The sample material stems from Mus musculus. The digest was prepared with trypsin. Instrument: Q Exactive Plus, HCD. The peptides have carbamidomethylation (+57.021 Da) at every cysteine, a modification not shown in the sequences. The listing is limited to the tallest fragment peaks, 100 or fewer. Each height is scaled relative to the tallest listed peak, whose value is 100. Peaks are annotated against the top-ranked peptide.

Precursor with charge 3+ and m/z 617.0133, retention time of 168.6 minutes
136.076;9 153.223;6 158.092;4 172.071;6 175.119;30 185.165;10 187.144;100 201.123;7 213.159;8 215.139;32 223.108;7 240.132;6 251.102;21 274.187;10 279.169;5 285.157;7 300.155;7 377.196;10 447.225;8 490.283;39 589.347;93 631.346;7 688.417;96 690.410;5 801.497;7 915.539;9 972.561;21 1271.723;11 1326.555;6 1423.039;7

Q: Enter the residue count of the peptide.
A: Its length is 17 residues.

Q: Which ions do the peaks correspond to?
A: 187.14 -> a2 | 688.42 -> y6 | 589.35 -> y5 | 490.28 -> y4 | 215.14 -> b2 | 175.12 -> y1 | 972.56 -> y9 | 251.10 -> int. SY | 1271.72 -> y12 | 185.17 -> int. IV-CO | 377.20 -> y3 | 915.54 -> y8 | 136.08 -> immonium Y | 447.23 -> b4-H2O | 213.16 -> int. IV | 223.11 -> int. SY-CO | 201.12 -> int. IS | 285.16 -> int. IGN | 300.16 -> int. IAD | 631.35 -> b6-H2O | 801.50 -> y7 | 172.07 -> int. GN | 158.09 -> y1-NH3

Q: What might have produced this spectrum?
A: TISYIADIGNIVVLMAR, confident, 99%

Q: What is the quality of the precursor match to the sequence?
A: The theoretical m/z is 617.0132, which gives an error of +0.1 ppm.

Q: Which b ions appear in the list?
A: b2.

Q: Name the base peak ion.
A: The signal at m/z 187.144 corresponds to a2, namely the first 2 residues (TI), charge 1+, minus CO.